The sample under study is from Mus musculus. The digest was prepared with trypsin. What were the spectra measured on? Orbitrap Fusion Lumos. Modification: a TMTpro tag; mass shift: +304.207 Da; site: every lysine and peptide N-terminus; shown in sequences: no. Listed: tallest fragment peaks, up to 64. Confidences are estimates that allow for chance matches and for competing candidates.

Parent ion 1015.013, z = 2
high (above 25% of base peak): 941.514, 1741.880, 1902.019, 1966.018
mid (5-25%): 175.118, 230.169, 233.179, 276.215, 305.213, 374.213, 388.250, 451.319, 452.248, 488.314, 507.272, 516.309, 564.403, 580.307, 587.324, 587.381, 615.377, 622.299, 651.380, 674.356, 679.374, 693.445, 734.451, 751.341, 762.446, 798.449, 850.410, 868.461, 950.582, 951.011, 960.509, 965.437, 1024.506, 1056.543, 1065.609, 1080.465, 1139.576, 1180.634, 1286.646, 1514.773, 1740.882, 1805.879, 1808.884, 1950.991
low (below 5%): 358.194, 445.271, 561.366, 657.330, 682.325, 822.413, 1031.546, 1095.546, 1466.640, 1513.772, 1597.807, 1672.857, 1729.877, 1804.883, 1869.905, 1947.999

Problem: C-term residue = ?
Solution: Arginine, R.

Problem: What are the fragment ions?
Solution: 175.118 y1 +R | 374.213 y4 +GAA | 587.324 y7 +GGV | 674.356 y8 +S | 941.514 y11 +APV | 1056.543 y12 +D | 452.248 b1 +M[+15.9949] | 580.307 b3 +GA | 679.374 b4 +V | 657.330 y8-NH3 | 1139.576 y13-CH4SO | 1286.646 y14-CH4SO | 1513.772 y17-CH4SO | 445.271 b2-CH4SO | 516.309 b3-CH4SO | 615.377 b4-CH4SO | 762.446 b5-CH4SO | 1024.506 b7-CH4SO | 1095.546 b8-CH4SO | 651.380 a4 | 305.213 tag ion

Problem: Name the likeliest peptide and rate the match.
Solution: M[+15.9949]GAVFM[+15.9949]DAPVSGGVGAAR
ID confidence: very strong, 99%

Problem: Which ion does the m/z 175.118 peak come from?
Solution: m/z 175.118 is due to y1, that is, the last residue (R), charge 1+.

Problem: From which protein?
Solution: 3-hydroxyisobutyrate dehydrogenase, mitochondrial (Hibadh, Q99L13), residues 149 to 166.